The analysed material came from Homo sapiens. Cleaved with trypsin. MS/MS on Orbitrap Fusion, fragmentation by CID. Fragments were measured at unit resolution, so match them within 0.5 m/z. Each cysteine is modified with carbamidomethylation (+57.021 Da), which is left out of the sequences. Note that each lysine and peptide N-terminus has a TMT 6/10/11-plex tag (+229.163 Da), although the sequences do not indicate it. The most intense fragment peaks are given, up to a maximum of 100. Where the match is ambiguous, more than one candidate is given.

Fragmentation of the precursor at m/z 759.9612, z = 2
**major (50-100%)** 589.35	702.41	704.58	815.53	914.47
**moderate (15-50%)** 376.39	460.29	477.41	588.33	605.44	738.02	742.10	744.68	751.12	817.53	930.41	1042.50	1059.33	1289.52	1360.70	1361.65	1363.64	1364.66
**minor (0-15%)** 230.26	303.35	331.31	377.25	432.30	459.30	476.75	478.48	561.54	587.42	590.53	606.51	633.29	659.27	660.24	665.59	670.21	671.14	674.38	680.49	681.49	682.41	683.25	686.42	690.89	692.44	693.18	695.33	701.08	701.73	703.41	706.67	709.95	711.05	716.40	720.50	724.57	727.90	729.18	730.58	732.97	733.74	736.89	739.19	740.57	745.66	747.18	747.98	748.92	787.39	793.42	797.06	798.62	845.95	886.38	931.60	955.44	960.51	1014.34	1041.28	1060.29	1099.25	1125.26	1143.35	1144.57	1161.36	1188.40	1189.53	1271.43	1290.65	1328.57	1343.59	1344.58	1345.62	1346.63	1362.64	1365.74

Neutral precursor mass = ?
1517.908 Da, calculated as (m/z − 1.00728) × 2.

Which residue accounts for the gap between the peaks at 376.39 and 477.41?
The two peaks differ by 101.02; this matches threonine (T), residue mass 101.05.

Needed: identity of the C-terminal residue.
Lysine (K).

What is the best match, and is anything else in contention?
{"TEELIVQTK": 0.99}

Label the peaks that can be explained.
704.58 is y4, 815.53 is b5, 702.41 is b4, 589.35 is b3, 914.47 is b6, 817.53 is y5, 751.12 is parent-H2O++, 605.44 is y3, 1042.50 is b7, 930.41 is y6, 477.41 is y2, 376.39 is y1, 460.29 is b2, 588.33 is y3-NH3, 561.54 is a3, 703.41 is b4 13C, 931.60 is y6 13C, 674.38 is a4, 331.31 is b1, 587.42 is y3-H2O, 432.30 is a2, 478.48 is y2 13C, 606.51 is y3 13C, 590.53 is b3 13C, 303.35 is a1, 686.42 is y4-H2O, 377.25 is y1 13C, 459.30 is y2-H2O

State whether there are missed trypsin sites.
No, none.

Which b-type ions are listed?
b1, b2, b3, b4, b5, b6 and b7.

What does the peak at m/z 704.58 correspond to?
Peak m/z 704.58 -> y4: the last 4 residues (VQTK), charge 1+.

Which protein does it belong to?
Neurolysin, mitochondrial (NLN, Q9BYT8), residues 61 to 69.